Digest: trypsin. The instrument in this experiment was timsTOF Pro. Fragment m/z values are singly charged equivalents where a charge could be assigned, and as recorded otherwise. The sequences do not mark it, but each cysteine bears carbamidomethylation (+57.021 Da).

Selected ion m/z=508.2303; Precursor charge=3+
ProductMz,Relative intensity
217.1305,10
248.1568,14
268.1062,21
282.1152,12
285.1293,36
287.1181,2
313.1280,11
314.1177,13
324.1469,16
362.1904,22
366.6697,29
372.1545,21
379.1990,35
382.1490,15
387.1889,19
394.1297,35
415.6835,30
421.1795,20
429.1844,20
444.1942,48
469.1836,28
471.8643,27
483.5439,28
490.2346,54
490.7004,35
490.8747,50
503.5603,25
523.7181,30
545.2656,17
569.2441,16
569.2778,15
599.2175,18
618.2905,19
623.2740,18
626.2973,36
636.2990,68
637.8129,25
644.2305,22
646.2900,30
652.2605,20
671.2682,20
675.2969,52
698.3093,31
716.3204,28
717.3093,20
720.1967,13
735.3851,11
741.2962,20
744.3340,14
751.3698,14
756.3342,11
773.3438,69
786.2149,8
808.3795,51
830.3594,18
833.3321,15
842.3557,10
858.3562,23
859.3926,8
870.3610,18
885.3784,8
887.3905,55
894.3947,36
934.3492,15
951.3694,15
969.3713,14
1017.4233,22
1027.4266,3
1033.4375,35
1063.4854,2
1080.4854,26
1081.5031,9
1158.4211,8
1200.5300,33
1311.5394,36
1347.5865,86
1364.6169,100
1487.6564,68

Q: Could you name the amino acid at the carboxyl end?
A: Lysine, i.e. K.

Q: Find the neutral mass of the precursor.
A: With 1.00728 as the proton mass, (m/z − 1.00728) × 3 = 1521.669 Da.

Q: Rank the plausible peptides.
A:
1. GTFHWSGNEQMTK, secure, 99%

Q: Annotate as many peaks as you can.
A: [(1364.62, "y11"), (1347.59, "y11-NH3"), (773.34, "b7"), (636.30, "y5"), (887.39, "b8"), (490.23, "y4-NH3"), (444.19, "b8++"), (894.39, "y8"), (379.20, "y3"), (1200.53, "y10-NH3"), (698.31, "b6-H2O"), (366.67, "y6-H2O++"), (716.32, "b6"), (1080.49, "y9"), (372.15, "int. NEQ"), (618.29, "y5-H2O"), (870.36, "b8-NH3"), (248.16, "y2"), (859.39, "a8")]